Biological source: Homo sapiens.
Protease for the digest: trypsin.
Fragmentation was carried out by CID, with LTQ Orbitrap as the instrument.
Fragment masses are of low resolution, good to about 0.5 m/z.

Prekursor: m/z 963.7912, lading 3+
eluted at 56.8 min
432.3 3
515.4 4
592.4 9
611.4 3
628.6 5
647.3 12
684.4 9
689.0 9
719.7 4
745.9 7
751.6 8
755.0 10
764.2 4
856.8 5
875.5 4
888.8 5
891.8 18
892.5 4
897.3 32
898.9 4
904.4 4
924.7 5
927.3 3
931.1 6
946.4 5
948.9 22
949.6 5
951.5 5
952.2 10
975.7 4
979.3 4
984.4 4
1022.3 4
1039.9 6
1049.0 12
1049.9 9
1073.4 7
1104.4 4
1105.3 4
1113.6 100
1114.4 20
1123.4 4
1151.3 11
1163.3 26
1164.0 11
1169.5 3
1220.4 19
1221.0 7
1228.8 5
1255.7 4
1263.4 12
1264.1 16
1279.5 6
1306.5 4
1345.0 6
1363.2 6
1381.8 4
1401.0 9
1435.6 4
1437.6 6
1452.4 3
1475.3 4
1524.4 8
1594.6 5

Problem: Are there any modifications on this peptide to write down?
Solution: Modifications to report: none.

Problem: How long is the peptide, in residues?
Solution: Residue count: 28.

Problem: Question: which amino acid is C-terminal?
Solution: Lysine [K].

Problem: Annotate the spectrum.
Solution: 647.3 is b6-NH3 | 719.7 is y14(2+) | 755.0 is y15(2+) | 875.5 is y8 | 891.8 is y18(2+) | 897.3 is y26(3+) | 904.4 is b8-H2O | 948.9 is y19(2+) | 1049.0 is y21(2+) | 1113.6 is y22(2+) | 1151.3 is b23(2+) | 1163.3 is y23(2+) | 1220.4 is y24(2+) | 1264.1 is y25(2+) | 1279.5 is y12 | 1435.6 is b14-NH3

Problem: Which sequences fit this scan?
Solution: VTYSNVEEADAAMAASPHAVDGNTVELK (99%)

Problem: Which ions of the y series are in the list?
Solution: y8, y12, y14, y15, y18, y19, y21, y22, y23, y24, y25 and y26.

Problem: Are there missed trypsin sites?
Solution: None.

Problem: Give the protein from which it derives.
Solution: Heterogeneous nuclear ribonucleoprotein A0 (HNRNPA0, Q13151), residues 53 to 80.

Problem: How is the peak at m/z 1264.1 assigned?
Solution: Identity of m/z 1264.1: y25(2+) - the last 25 residues (SNVEEADAAMAASPHAVDGNTVELK), charge 2+.